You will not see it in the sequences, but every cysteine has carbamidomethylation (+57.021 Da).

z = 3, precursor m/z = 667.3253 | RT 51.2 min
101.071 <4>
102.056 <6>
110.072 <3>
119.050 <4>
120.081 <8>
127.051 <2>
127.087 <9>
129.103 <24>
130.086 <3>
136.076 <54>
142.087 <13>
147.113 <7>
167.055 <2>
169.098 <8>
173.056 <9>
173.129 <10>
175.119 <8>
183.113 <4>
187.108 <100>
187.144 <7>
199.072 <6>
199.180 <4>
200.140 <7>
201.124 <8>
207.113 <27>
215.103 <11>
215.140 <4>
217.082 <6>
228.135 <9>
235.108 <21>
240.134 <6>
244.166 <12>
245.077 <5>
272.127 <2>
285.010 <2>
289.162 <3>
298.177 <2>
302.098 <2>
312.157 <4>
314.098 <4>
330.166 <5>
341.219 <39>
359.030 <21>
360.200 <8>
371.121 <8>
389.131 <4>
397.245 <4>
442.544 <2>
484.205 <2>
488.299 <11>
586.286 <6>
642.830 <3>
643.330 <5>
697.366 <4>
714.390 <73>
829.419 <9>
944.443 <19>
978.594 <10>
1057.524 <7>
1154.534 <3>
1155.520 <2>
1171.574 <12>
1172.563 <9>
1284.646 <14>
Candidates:
- DVGDESILNIDDPEKANR, 99%
Modified residues: none | Chemical formula: C82H134N24O34 | Bonds covered: 12 of 17 | Precursor neutral mass: 1998.954 Da | Order not fixed by the main ion series: D1-V2, D4-I7, P13-E14
Assignments: a2 at 187.108; y6 at 714.390; int(ILN) at 341.219; y8 at 944.443; y11 at 1284.646; y10 at 1171.574; b2 at 215.103; y4 at 488.299; int(SI-CO) at 173.129; int(LN) at 228.135; int(GD) at 173.056; y7 at 829.419; y1 at 175.119; int(SI) at 201.124; y3 at 360.200; y9 at 1057.524; int(KA) at 200.140; immonium E at 102.056; int(ES) at 217.082; int(ES-H2O) at 199.072; y10^2 at 586.286; int(DE) at 245.077; int(ESI) at 330.166; int(ESI-H2O) at 312.157; int(GDES) at 389.131; int(SI-H2O) at 183.113; y6-NH3 at 697.366; y2 at 289.162; b11-NH3 at 1154.534; y11^2 at 642.830; int(GDE) at 302.098; b3 at 272.127

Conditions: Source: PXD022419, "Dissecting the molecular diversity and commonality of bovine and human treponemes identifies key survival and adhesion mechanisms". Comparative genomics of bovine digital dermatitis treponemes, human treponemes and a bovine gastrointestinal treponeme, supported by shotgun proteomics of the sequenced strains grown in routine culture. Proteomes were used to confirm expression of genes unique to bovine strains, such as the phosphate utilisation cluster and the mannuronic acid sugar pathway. Conditions of this sample: material: cell pellet. Protease: trypsin. The mass spectrometer was Q Exactive.